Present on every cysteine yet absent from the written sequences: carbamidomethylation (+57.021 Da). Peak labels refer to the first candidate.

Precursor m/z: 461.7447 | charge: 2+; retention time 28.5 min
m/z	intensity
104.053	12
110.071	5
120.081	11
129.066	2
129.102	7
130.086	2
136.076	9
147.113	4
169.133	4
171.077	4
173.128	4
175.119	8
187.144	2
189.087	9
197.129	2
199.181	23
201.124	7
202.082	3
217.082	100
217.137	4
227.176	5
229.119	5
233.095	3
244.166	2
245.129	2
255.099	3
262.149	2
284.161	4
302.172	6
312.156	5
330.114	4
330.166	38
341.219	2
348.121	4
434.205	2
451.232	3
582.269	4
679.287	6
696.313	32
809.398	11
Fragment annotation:
y1: 175.119
y3: 451.232
y4: 582.269
y5: 696.313
y6: 809.398
b2: 227.176
b3: 341.219
y3-NH3: 434.205
y5-NH3: 679.287
a2: 199.181
imm. M: 104.053
imm. F: 120.081
ID: IINMFER
P(correct): 99%
Modified residues: none
Calculated monoisotopic mass: 921.4742 Da
Precursor mass error: +0.7 ppm
Backbone bonds with an ion: 5 of 6
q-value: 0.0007
Observed mass: 921.475 Da
Residues whose order the peaks leave open: F5-E6

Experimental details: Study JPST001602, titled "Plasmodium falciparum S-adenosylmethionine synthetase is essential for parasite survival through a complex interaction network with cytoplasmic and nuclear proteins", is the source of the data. Enzyme: trypsin. The technique used to fragment the peptides was HCD.